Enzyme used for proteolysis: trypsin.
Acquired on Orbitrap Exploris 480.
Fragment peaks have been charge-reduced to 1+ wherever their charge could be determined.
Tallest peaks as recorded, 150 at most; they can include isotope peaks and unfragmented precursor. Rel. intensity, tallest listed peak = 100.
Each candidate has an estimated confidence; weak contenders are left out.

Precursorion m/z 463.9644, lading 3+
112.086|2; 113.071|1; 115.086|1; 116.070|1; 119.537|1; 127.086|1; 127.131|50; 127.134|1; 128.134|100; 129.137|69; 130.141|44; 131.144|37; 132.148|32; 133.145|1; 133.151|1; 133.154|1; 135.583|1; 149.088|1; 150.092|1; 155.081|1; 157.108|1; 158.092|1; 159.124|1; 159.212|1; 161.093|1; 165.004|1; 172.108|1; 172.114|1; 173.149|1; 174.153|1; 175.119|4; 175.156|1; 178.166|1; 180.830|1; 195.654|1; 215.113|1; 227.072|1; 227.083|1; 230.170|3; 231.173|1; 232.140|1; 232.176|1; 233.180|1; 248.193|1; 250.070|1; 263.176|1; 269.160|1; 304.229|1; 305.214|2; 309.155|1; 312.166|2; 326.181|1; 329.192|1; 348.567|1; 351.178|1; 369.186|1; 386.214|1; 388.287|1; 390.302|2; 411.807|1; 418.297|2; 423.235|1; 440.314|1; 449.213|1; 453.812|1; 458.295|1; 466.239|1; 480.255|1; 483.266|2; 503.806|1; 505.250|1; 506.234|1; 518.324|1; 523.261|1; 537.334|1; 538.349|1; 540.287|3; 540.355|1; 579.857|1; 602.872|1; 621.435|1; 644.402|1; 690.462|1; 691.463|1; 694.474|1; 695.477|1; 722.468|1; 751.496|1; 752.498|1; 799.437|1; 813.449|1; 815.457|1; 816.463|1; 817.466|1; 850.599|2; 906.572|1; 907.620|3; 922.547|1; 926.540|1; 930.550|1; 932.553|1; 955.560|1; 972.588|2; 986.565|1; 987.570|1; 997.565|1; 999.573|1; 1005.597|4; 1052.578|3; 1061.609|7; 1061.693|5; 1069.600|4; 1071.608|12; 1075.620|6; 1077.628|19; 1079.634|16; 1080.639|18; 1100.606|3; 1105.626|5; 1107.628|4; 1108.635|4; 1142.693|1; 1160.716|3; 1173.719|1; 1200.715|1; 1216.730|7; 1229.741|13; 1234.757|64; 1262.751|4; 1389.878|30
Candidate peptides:
1. [TMTpro]-IK[TMTpro]GPGPGR, probability 90%
PTMs: a TMTpro tag on the N-terminus and a TMTpro tag on K2
Elemental formula: C50[13C]14H110N14[15N]4O15
Calculated monoisotopic mass: 1388.8749 Da
Precursor error: -2.5 ppm
Bonds covered: 7 of 7
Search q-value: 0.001
Observed mass: 1388.871 Da
Stretches of unproven order: none
Ion assignments: 112.086 (imm R-NH3) | 127.131 (tag reporter) | 127.134 (tag reporter) | 128.134 (tag reporter) | 129.137 (tag reporter) | 130.141 (tag reporter) | 131.144 (tag reporter) | 132.148 (tag reporter) | 133.145 (tag reporter) | 133.151 (tag reporter) | 133.154 (tag reporter) | 157.108 (y1-H2O) | 158.092 (y1-NH3) | 175.119 (y1) | 215.113 (y2-NH3) | 232.140 (y2) | 305.214 (whole tag) | 312.166 (y3-NH3) | 329.192 (y3) | 369.186 (y4-NH3) | 386.214 (y4) | 390.302 (a1) | 418.297 (b1) | 466.239 (y5-NH3) | 483.266 (y5) | 523.261 (y6-NH3) | 540.287 (y6) | 850.599 (b2) | 907.620 (b3) | 955.560 (y7-NH3) | 972.588 (y7) | 1061.693 (b5) | 1389.878 (prec)